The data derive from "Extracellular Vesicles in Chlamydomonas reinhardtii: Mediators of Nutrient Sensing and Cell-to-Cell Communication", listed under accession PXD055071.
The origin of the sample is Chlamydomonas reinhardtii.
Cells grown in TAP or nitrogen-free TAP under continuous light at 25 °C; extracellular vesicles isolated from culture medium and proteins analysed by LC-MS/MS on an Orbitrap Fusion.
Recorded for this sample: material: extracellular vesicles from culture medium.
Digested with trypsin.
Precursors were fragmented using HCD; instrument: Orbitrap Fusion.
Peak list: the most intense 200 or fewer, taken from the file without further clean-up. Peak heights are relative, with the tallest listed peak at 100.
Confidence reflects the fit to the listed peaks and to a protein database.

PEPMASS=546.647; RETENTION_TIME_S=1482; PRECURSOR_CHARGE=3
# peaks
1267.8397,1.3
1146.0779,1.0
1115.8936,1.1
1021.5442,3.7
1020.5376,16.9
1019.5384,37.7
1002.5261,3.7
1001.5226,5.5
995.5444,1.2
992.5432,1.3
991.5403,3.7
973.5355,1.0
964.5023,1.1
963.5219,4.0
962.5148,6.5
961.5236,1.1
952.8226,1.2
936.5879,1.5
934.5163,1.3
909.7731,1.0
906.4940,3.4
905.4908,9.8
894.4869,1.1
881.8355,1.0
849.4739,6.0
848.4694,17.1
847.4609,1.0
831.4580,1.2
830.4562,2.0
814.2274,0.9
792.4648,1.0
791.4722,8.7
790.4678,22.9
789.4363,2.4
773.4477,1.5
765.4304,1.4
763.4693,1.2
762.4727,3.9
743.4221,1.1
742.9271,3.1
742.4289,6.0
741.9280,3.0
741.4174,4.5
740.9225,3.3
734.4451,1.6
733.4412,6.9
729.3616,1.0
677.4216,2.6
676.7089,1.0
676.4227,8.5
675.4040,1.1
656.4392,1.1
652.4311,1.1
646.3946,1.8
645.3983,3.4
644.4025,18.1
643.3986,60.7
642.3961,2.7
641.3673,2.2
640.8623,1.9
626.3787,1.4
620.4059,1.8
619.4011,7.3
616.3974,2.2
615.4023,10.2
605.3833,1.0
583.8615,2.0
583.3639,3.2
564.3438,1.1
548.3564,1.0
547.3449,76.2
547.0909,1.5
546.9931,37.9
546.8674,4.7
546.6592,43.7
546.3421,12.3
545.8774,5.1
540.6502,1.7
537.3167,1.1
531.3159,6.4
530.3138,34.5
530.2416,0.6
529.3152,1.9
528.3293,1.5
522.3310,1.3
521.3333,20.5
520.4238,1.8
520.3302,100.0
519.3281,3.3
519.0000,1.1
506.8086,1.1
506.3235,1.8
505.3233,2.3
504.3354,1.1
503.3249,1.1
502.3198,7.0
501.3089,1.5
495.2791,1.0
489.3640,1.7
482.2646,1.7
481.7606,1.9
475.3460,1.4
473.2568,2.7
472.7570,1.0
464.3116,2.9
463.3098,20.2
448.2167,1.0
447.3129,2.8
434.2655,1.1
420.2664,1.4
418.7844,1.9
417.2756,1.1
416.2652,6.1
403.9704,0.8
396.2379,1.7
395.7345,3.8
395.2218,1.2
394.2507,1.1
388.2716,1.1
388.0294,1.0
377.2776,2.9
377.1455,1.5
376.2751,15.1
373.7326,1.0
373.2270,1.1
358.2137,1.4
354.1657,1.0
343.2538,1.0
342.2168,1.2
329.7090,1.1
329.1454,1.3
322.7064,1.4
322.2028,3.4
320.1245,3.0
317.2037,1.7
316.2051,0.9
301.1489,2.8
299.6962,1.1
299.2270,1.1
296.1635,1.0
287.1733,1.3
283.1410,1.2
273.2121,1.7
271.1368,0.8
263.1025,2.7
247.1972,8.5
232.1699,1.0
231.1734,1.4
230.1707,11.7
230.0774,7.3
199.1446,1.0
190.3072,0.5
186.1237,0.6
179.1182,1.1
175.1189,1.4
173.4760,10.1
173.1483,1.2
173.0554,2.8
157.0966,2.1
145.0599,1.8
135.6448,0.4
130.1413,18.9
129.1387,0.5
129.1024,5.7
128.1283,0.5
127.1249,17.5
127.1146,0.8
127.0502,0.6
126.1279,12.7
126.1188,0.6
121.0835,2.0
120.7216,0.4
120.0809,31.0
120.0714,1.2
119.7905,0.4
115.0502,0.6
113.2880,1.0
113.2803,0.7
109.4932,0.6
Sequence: [TMT6plex]-SVNLFN[Deamidated]GGVGSK[TMT6plex]
How sure: almost certain
Modified residues: a TMT 6/10/11-plex tag on the N-terminus, deamidation on N6 and a TMT 6/10/11-plex tag on K12
Calculated mass: 1636.9190 Da
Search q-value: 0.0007
Protein: ABC transporter domain-containing protein (CHLRE_14g618400v5, A0A2K3CXR7)
Location: 836-847
Precursor neutral mass: 1636.919 Da
Order taken from the database: none
Fragment matches: 376.2751 = y1; 463.3098 = y2; 520.3302 = y3; 619.4011 = y4; 676.4227 = y5; 733.4412 = y6; 848.4694 = y7; 995.5444 = y8; 317.2037 = b1; 416.2652 = b2; 530.3138 = b3; 643.3986 = b4; 790.4678 = b5; 905.4908 = b6; 962.5148 = b7; 1019.5384 = b8; 329.7090 = y5-H2O 2+; 358.2137 = y6-H2O 2+; 830.4562 = y7-H2O; 626.3787 = b4-NH3; 773.4477 = b5-NH3; 1001.5226 = b8-H2O; 388.2716 = a2; 502.3198 = a3; 615.4023 = a4; 762.4727 = a5; 934.5163 = a7; 991.5403 = a8; 540.6502 = parent-H2O 3+; 115.0502 = internal GG; 127.0502 = internal GS-H2O; 129.1024 = internal GV-CO; 145.0599 = internal GS; 157.0966 = internal GV; 173.0554 = internal N[Deamidated]G; 230.0774 = internal N[Deamidated]GG; 263.1025 = internal FN[Deamidated]; 301.1489 = internal GVGS; 320.1245 = internal FN[Deamidated]G; 329.1454 = internal N[Deamidated]GGV; 377.1455 = internal FN[Deamidated]GG; 120.0809 = F immonium; 230.1707 = cleaved tag; 126.1188 = reporter ion; 126.1279 = reporter ion; 127.1249 = reporter ion; 128.1283 = reporter ion; 129.1387 = reporter ion; 130.1413 = reporter ion; 121.0835 = F immonium isotope; 231.1734 = cleaved tag isotope; 377.2776 = y1 isotope; 464.3116 = y2 isotope; 503.3249 = a3 isotope; 521.3333 = y3 isotope; 531.3159 = b3 isotope; 620.4059 = y4 isotope; 644.4025 = b4 isotope; 677.4216 = y5 isotope; 734.4451 = y6 isotope; 763.4693 = a5 isotope; 791.4722 = b5 isotope; 831.4580 = y7-H2O isotope; 849.4739 = y7 isotope; 906.4940 = b6 isotope; 963.5219 = b7 isotope; 992.5432 = a8 isotope; 1002.5261 = b8-H2O isotope; 1020.5376 = b8 isotope; 1021.5442 = b8 2nd isotope